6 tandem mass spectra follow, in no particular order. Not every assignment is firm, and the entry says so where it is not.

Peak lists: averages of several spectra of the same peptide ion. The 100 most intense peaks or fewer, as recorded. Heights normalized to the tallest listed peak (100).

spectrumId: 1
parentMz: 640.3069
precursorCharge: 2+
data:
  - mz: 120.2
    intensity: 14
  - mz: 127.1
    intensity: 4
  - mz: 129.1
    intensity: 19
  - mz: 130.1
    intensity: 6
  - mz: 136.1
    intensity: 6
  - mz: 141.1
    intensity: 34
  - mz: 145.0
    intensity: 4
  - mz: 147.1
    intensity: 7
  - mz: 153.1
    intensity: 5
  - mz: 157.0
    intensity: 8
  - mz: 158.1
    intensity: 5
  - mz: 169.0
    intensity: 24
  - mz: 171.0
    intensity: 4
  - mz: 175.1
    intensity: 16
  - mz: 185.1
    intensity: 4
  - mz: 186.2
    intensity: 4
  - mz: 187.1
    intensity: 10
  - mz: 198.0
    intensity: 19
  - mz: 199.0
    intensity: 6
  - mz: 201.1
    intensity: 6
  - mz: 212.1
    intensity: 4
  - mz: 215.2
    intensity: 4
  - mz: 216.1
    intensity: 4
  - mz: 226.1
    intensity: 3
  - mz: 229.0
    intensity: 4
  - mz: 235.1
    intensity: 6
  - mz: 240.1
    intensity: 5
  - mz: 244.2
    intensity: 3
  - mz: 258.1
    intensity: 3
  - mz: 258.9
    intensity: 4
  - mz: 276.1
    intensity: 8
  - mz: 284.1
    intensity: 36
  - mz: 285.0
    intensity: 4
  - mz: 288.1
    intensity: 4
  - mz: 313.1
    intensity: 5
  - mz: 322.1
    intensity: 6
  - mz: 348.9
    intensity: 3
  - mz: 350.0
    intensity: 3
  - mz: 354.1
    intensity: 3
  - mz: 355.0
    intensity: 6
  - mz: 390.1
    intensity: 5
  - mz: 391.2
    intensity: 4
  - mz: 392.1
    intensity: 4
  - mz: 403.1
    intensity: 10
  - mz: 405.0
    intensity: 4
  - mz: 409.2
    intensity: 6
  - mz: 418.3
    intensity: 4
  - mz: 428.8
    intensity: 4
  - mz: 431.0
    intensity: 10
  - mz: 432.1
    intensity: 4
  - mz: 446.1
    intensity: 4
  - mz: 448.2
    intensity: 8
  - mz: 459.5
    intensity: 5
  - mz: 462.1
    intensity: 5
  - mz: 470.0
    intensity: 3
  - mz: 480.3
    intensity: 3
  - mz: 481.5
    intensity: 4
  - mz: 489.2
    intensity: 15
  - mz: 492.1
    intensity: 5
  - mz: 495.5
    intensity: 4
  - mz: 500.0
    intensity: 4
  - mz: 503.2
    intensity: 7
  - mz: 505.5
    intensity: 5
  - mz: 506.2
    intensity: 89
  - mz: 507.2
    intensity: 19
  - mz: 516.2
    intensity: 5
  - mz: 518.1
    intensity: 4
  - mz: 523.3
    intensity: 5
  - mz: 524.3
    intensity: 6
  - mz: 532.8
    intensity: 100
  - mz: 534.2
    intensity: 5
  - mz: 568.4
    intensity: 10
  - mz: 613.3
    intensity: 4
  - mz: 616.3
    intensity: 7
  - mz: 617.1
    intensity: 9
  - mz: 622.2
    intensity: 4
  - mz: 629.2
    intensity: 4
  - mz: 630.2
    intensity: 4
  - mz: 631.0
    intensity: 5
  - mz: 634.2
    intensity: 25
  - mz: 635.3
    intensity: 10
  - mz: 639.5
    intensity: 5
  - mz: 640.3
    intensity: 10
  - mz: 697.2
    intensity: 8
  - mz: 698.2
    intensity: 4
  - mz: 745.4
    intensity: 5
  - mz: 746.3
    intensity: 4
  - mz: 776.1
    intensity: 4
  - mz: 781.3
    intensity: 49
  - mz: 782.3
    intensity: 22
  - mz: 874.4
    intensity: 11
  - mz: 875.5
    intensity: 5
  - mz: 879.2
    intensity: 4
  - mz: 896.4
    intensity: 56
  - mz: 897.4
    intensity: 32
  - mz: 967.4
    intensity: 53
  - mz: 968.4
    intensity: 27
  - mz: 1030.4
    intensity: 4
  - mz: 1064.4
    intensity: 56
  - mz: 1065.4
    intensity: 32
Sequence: GSAPADFQPSFR, 99%
Matched intensity: 60%
Ions assigned:
Imm-F	120.2
b2	145.0
y1-18	157.0
y1	175.1
b3-18	198.0
b3	216.1
b4	313.1
y2	322.1
y3	409.2
y4-17	489.2
y4	506.2
y4 isotope	507.2
y9^2+	532.8
y10^2+	568.4
y5-18	616.3
y5-17	617.1
y5	634.2
y5 isotope	635.3
y6	781.3
y6 isotope	782.3
y7	896.4
y7 isotope	897.4
y8	967.4
y8 isotope	968.4
y9	1064.4
y9 isotope	1065.4

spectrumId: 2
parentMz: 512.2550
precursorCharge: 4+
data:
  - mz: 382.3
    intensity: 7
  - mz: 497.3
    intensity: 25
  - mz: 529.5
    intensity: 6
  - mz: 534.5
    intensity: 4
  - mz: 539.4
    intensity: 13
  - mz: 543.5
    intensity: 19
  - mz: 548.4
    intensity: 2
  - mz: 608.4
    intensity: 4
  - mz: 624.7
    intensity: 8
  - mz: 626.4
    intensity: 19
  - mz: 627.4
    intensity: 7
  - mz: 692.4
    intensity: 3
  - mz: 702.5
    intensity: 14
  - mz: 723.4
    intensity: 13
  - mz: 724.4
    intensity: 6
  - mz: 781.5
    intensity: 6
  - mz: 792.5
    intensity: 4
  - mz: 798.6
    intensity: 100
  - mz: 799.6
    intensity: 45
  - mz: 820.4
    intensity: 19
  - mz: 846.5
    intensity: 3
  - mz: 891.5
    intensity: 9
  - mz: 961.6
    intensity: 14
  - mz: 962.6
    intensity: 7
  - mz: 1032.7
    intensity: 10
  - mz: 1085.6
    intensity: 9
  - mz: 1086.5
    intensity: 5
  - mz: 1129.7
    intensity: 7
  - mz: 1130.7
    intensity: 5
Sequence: GHPHFDEPPAYPYLHIR, 90%
Matched intensity: 65%
Ions assigned:
b10^2+	543.5
a5	548.4
y6-17	781.5
a7	792.5
y6	798.6
y6 isotope	799.6
b7	820.4
y7	961.6
y7 isotope	962.6
y8	1032.7
b10	1085.6
b10 isotope	1086.5
y9	1129.7
y9 isotope	1130.7

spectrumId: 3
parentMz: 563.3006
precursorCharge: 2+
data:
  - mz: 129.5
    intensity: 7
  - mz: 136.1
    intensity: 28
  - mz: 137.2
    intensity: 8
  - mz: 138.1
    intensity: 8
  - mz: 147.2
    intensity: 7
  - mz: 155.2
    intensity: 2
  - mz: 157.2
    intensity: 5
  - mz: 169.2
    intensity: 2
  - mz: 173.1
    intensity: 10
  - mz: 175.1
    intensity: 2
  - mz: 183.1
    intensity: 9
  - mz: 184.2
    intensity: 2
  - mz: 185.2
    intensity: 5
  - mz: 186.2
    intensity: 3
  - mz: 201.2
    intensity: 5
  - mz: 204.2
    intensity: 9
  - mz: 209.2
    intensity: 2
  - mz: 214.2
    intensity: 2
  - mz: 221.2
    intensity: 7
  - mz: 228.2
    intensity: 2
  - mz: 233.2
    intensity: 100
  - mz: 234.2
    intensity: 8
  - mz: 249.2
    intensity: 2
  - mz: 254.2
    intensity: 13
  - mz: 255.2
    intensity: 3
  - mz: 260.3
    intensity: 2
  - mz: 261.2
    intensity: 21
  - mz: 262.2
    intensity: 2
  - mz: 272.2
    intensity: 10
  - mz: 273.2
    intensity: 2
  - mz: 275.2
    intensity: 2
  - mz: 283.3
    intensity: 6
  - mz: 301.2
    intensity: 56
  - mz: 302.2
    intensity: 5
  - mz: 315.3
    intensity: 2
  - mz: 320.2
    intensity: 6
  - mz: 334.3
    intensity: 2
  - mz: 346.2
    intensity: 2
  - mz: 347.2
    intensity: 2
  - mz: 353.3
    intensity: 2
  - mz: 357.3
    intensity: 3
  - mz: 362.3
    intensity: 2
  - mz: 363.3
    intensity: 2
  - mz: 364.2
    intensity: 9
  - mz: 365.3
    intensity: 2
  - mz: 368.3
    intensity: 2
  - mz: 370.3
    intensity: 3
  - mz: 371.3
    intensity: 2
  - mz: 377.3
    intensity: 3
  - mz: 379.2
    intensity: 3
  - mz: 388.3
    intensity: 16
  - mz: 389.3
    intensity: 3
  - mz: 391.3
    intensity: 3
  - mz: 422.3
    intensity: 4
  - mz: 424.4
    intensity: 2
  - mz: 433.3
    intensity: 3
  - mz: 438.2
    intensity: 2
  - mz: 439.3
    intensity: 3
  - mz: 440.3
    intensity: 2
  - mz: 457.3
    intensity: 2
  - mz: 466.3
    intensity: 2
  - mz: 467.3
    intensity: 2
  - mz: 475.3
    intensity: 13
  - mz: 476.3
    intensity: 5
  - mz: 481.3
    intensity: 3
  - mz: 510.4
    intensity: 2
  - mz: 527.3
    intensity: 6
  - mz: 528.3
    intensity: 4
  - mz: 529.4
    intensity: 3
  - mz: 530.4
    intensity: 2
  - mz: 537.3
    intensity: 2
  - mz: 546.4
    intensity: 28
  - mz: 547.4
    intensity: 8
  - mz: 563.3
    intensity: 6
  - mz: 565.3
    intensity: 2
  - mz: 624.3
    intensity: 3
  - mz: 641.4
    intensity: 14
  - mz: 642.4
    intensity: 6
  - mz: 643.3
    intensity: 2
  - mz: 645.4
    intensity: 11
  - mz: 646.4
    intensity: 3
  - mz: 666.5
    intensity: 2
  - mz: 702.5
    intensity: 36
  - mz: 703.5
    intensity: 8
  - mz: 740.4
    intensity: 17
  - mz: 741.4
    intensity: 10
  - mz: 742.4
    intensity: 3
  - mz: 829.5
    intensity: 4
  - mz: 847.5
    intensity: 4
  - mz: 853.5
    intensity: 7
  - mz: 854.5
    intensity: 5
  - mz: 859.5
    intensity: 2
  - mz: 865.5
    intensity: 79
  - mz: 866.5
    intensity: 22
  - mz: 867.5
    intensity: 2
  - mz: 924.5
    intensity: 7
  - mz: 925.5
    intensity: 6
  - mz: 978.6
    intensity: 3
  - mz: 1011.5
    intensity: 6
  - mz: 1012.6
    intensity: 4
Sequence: FIYGVASSPGK, 99%
Matched intensity: 60%
Ions assigned:
Imm-Y	136.1
y1	147.2
y2	204.2
a2	233.2
b2	261.2
y3-18	283.3
y3	301.2
y4-18	370.3
y4	388.3
y4 isotope	389.3
y9^2+	433.3
y5-18	457.3
y5	475.3
y5 isotope	476.3
b4	481.3
y6	546.4
y6 isotope	547.4
y7	645.4
y7 isotope	646.4
y8	702.5
y8 isotope	703.5
y9-18	847.5
y9	865.5
y9 isotope	866.5
y10	978.6

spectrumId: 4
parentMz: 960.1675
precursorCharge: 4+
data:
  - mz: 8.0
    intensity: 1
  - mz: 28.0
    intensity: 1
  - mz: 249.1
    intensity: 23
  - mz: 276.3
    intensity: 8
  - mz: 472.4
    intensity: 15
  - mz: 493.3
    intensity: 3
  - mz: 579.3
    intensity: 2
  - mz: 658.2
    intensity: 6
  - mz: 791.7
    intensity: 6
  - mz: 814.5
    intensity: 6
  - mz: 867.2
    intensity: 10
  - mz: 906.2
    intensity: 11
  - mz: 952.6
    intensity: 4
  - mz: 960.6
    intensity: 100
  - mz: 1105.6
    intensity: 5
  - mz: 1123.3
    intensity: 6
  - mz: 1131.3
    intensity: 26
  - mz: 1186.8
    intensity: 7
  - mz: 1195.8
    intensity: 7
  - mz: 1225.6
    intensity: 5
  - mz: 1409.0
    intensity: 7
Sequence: FEDTDNNDATVPEEPNKQDASEQENFNEKPEEK, 60% / none of these, 40%
Ions assigned:
a2	249.1
y2	276.3
b4	493.3
y20-18^3+	791.7
y22-18^3+ or y22-17^3+	867.2
y23^3+	906.2
y16-18^2+	952.6
b10-18	1105.6
b10	1123.3
y19^2+	1131.3
y20-18^2+	1186.8
y20^2+	1195.8
y24^2+	1409.0

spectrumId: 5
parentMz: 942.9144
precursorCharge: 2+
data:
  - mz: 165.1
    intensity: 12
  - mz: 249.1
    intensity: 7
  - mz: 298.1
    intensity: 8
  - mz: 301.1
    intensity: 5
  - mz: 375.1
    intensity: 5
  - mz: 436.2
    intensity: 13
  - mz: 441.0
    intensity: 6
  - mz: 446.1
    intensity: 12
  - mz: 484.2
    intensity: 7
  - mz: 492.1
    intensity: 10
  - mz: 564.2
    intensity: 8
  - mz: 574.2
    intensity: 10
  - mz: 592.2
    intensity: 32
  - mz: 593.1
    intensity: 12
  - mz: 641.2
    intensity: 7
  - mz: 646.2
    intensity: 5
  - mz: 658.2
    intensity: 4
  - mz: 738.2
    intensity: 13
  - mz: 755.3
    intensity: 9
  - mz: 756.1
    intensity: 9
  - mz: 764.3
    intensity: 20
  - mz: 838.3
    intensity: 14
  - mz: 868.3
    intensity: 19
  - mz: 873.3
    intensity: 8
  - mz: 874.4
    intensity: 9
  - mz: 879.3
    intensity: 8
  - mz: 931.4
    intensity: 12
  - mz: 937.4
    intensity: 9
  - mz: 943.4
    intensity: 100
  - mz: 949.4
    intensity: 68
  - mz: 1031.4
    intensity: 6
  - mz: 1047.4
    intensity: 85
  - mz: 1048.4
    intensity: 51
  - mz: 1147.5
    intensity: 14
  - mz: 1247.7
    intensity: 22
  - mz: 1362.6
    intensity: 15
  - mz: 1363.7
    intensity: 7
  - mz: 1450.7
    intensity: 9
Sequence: GAM(ox)C(cam)SDTVVGQGNTSAWK, 90%
Matched intensity: 46%
Ions assigned:
b4	436.2
y5-18 or y11^2+	574.2
y5	592.2
y5 isotope	593.1
b8	838.3
y8-18	873.3
y8-17	874.4
y16^2+	879.3
y9-17	931.4
b9	937.4
y10	1047.4
y10 isotope	1048.4
y12	1247.7
y13	1362.6
y13 isotope	1363.7

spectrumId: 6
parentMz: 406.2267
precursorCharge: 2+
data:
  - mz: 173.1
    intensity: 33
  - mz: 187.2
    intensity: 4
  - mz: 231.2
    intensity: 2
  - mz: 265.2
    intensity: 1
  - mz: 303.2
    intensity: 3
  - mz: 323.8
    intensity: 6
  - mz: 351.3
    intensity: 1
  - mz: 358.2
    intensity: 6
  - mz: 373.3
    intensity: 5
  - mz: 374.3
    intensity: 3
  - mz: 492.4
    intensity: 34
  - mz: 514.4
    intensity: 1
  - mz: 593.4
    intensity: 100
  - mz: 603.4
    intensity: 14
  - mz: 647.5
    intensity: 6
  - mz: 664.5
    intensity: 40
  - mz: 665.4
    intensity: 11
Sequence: FATVFAR, 95%
Matched intensity: 74%
Ions assigned:
b3-17	303.2
y6-18^2+	323.8
y4	492.4
y5	593.4
y6-17	647.5
y6	664.5
y6 isotope	665.4

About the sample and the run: The sample material stems from Zea mays. Tandem mass spectra were obtained by HCD. The fragment scans are low resolution (about ±0.5 m/z).